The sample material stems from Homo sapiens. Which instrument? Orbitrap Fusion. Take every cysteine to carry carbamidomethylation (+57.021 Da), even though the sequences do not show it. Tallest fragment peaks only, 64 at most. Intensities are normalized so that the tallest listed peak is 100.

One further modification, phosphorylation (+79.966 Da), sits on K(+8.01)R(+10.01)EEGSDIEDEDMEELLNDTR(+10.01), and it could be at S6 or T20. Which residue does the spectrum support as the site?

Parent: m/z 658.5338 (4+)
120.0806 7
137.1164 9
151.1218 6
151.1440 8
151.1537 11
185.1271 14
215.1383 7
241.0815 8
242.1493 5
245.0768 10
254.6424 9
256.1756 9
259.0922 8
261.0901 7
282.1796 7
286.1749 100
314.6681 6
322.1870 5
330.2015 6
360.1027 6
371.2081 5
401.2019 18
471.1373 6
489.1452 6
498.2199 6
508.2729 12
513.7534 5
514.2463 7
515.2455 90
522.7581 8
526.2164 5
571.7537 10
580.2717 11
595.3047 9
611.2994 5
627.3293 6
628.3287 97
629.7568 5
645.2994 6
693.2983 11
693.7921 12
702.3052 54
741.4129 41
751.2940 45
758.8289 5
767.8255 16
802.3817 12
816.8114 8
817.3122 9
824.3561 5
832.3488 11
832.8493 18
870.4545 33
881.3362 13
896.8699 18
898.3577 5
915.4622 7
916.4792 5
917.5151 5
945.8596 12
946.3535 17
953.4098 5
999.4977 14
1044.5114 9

The modified residue is S6: K(+8.01)R(+10.01)EEGS(+79.97)DIEDEDMEELLNDTR(+10.01). A modification at S6 accounts for y_2 at 286.1749, y_4 at 515.2455 and y_5 at 628.3287, whereas one at T20 does not.

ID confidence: 99%
Fragment assignments: {"y_1": 185.1271, "int(EE-H2O)": 241.0815, "int(ED)": 245.0768, "int(EE)": 259.0922, "int(ME)": 261.0901, "y_2": 286.1749, "y_5^2": 314.6681, "int(DED)": 360.1027, "y_6^2": 371.2081, "y_3": 401.2019, "int(EDED)": 489.1452, "y_4-NH3": 498.2199, "y_4": 515.2455, "b_9-H3PO4^2": 522.7581, "b_10-H3PO4^2": 580.2717, "y_5-NH3": 611.2994, "y_5": 628.3287, "b_12-H3PO4^2": 702.3052, "y_6": 741.4129, "b_12^2": 751.2940, "b_13-H3PO4^2": 767.8255, "b_7-H3PO4": 802.3817, "b_13^2": 816.8114, "b_13^2 13C": 817.3122, "y_7": 870.4545, "b_14^2": 881.3362, "b_15-H3PO4^2": 896.8699, "b_8-H3PO4": 915.4622, "b_8-H3PO4 13C": 916.4792, "b_15^2": 945.8596, "b_15^2 13C": 946.3535, "b_16-H3PO4^2": 953.4098, "y_8": 999.4977, "b_9-H3PO4": 1044.5114}